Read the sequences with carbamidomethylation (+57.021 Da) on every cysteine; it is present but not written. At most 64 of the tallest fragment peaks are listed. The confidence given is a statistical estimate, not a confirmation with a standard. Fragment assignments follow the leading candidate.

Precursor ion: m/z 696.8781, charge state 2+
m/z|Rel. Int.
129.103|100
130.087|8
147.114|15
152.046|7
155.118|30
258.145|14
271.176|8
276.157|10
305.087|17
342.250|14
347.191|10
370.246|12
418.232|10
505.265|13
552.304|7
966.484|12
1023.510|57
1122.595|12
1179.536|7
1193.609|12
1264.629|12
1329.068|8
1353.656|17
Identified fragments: y1 +K = 147.11, y2 +E = 276.16, y3 +A = 347.19, y4 +A = 418.23, y5 +S = 505.27, y9 = 966.48, y10 +G = 1023.51, y11 +V = 1122.60, y12 +A = 1193.61, y13 +A = 1264.63, b3 +KAA = 271.18, b4 +V = 370.25, y1-H2O = 129.10, y1-NH3 = 130.09, y2-H2O = 258.15, a4 = 342.25
Proposed peptide: KAAVGYNALSAAEK
Posterior probability: 0.99
PTMs: none | Theoretical neutral mass: 1391.7409 Da | Error: +0.6 ppm | Explained intensity: 78% | Source protein: HMG box domain-containing protein (SMACR_04352, A0A8S9A3V6) | Location: 185-198 | Protein's organism: Sordaria macrospora | Order not fixed by the main ion series: Y6-L9

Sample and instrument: Sample: Sordaria macrospora. Conditions of this sample: genotype: wild type; medium: SWG medium. Proteolysis: trypsin. Note that the data were acquired on Q Exactive HF with HCD fragmentation.